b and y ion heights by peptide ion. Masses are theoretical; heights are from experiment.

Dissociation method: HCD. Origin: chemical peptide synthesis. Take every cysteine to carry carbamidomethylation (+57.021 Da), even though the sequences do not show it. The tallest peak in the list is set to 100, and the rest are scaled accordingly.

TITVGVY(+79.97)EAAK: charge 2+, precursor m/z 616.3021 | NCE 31
147.1128|4.00 y1
215.1390|33.01 b2
218.1499|2.00 y2
289.1870|3.00 y3
316.1867|17.00 b3
409.1782|2.00 y7++
418.2296|3.00 y4
458.7124|5.00 y8++
509.2363|2.00 y9++
661.2593|14.00 y5
760.3277|11.00 y6
817.3492|100.00 y7
916.4176|25.00 y8
1017.4653|60.99 y9

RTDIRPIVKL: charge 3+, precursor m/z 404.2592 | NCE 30
132.1019|24.00 y1
260.1969|11.00 y2
321.6877|7.00 b5++
359.2653|2.00 y3
363.2552|11.00 y6++
370.2141|2.00 b6++
373.1830|100.00 b3
419.7973|32.01 y7++
426.7561|29.00 b7++
476.2903|34.01 b8++
486.2671|3.00 b4
540.3378|68.99 b9++
569.4021|3.00 y5
725.5032|5.00 y6

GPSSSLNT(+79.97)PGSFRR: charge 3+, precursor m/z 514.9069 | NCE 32
155.0815|37.01 b2
175.1190|14.00 y1
242.1135|10.00 b3
360.2010|100.00 y6++
507.7295|9.00 y8++
564.2715|8.00 y9++
607.7875|16.00 y10++
622.3420|3.00 y5
651.3035|28.00 y11++
694.8195|38.99 y12++
719.3947|33.01 y6

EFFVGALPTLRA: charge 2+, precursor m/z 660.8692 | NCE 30
246.1561|1.00 y2
277.1183|39.99 b2
359.2401|1.00 y3
424.1867|23.00 b3
460.2878|2.00 y4
523.2551|2.00 b4
557.3406|49.00 y5
651.3137|3.00 b6
670.4246|21.00 y6
741.4617|13.00 y7
798.4832|100.00 y8
897.5516|34.01 y9
1044.6200|14.00 y10

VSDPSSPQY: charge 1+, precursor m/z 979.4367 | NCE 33
187.1077|2.00 b2
302.1347|5.00 b3
310.1397|13.00 y2
399.1874|4.00 b4
407.1925|100.00 y3
486.2195|2.00 b5
494.2245|12.00 y4
573.2515|8.00 b6
678.3093|12.00 y6

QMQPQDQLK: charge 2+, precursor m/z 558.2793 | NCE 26
147.1128|7.00 y1
260.1064|14.00 b2
260.1969|4.00 y2
364.7005|23.00 y6++
388.1649|11.00 b3
388.2554|5.00 y3
428.7298|2.00 y7++
503.2824|8.00 y4
631.3409|4.00 y5
728.3937|100.00 y6
856.4523|11.00 y7
987.4928|3.00 y8

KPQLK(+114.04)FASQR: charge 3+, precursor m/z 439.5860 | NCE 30
175.1190|13.00 y1
226.1550|14.00 b2
231.1270|1.00 y4++
303.1775|8.00 y2
304.6612|3.00 y5++
354.2136|10.00 b3
355.2214|4.00 b5++
390.2096|79.98 y3
425.7301|6.00 y6++
428.7556|2.00 b6++
461.2467|100.00 y4
467.2976|23.00 b4
482.2722|3.00 y7++
594.8278|10.00 y9++
608.3151|87.99 y5
709.4355|12.00 b5
850.4530|5.00 y6
856.5040|2.00 b6
963.5370|4.00 y7

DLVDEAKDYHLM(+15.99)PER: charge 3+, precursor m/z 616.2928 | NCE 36
175.1190|32.01 y1
229.1183|100.00 b2
304.1616|2.00 y2
328.1867|7.00 b3
399.7000|14.00 y6++
401.2143|64.01 y3
443.2137|4.00 b4
481.2317|14.00 y7++
538.7451|6.00 y8++
548.2497|26.00 y4
572.2562|2.00 b5
593.7724|3.00 b10++
602.7926|17.00 y9++
638.3112|21.00 y10++
661.3338|32.01 y5
702.8325|9.00 y11++
760.3459|23.00 y12++
798.3927|17.00 y6
809.8801|10.00 y13++
886.4153|6.00 b8
961.4560|13.00 y7
1049.4786|3.00 b9
1076.4829|16.00 y8
1186.5375|2.00 b10
1204.5779|3.00 y9